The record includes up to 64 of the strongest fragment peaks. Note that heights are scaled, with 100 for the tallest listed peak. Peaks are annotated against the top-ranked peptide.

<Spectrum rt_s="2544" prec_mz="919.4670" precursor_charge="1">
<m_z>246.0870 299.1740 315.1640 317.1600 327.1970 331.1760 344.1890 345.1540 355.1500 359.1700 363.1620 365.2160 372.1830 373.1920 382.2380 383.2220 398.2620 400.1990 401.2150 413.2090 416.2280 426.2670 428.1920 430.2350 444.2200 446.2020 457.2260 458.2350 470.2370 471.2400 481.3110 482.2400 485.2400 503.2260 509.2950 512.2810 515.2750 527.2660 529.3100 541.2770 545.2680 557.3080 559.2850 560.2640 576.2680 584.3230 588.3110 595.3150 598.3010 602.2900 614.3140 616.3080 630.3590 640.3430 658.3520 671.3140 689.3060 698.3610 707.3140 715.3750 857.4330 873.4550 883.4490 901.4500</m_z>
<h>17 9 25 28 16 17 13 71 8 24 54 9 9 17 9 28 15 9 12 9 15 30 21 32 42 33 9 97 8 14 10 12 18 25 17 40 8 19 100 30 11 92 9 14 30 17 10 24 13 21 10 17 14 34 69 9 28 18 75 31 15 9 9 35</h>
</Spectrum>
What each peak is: 246.0870: internal MGG, 315.1640: internal GGVT, 344.1890: b3, 345.1540: y3-H2O, 363.1620: y3, 401.2150: b4, 444.2200: y4-H2O, 458.2350: b5, 529.3100: a6, 557.3080: b6, 576.2680: y6, 630.3590: a7, 640.3430: b7-H2O, 658.3520: b7, 689.3060: y7-H2O, 707.3140: y7, 715.3750: b8, 901.4500: precursor-H2O
Candidates, best first:
* IVMGGVTGW	near certain, 99%
PTMs: none
Mass error: -3.9 ppm
Share of listed intensity explained: 53%
Bonds covered: 7 of 8
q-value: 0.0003
Source protein: FUN14 domain-containing protein 1 (FUNDC1, Q8IVP5)
Organism: Homo sapiens
Residues the ladder does not order: I1-V2

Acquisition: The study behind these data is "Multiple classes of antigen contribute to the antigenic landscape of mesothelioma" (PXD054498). The sample material stems from Homo sapiens. Sample details: material: pleural effusion cells; clinical group: epithelioid malignant pleural mesothelioma; extract: HLA class I peptides (W6/32 immunoprecipitation). Prep note: protease digestion skipped. Instrument of acquisition: Bruker Daltonics timsTOF series.